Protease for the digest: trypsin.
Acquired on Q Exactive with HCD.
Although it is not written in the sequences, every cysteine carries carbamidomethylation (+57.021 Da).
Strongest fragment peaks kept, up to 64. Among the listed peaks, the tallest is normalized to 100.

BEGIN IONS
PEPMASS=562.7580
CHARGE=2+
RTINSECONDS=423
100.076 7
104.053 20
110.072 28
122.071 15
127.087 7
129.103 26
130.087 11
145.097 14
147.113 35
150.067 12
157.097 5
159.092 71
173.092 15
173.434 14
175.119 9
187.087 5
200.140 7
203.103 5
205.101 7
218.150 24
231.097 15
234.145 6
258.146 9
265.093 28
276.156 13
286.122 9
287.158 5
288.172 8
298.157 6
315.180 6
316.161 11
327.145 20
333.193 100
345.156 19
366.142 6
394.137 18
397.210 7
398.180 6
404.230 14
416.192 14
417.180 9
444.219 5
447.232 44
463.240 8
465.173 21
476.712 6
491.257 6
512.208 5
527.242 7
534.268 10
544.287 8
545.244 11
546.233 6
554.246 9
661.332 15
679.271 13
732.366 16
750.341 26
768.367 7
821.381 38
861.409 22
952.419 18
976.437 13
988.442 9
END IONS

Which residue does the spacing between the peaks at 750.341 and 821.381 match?
gap=71.040; residue=alanine (A); residue mass=71.037

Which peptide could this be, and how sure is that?
ATMASEHSYK
P(correct): 99%

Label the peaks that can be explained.
imm(M) 104.05, imm(H) 110.07, y1-18 129.10, y1-17 130.09, a2 145.10, y1 147.11, b2 173.09, b3-18 286.12, y3 397.21, y8^2 476.71, y9^2 527.24, y4 534.27, parent-17^2 554.25, y6 750.34, y7 821.38, y8 952.42

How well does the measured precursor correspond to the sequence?
That is an error of +4.1 ppm, since the calculated m/z is 562.7557.